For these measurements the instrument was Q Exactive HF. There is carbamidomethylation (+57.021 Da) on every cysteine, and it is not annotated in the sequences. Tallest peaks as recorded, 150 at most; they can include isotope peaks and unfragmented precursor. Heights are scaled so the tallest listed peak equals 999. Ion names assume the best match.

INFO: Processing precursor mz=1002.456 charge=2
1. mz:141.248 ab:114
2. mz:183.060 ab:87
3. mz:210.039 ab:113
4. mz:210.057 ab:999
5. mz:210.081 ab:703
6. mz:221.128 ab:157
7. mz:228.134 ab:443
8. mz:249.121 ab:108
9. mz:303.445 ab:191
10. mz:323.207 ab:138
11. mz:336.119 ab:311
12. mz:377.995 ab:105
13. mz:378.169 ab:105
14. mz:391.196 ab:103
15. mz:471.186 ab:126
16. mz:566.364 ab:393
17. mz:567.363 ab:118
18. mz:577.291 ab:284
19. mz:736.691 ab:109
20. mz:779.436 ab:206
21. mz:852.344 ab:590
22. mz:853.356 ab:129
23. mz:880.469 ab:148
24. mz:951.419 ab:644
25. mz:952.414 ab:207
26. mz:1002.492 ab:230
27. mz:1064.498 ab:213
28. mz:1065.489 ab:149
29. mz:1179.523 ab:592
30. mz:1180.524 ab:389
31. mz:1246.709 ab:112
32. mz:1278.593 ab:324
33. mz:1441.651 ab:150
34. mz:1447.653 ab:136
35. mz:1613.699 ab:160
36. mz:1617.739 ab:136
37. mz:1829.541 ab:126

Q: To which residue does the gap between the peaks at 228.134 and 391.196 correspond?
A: Observed difference: 163.062. Matching residue: tyrosine (Y). Residue mass: 163.063.

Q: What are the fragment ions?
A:
577.291	y5
852.344	y7
951.419	y8
1064.498	y9
1179.523	y10
1278.593	y11
1441.651	y12
1613.699	y14
228.134	b2
391.196	b3
336.119	YGD internal
378.169	DYV internal
853.356	y7 13C
952.414	y8 13C
1065.489	y9 13C
1180.524	y10 13C

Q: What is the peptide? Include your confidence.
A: INYGDYVDIVCDSSQQK [firm]

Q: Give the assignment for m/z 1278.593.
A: The peak at m/z 1278.593 belongs to y11, i.e. the last 11 residues (VDIVCDSSQQK), charge 1+.

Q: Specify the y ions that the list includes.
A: y5, y7, y8, y9, y10, y11, y12 and y14.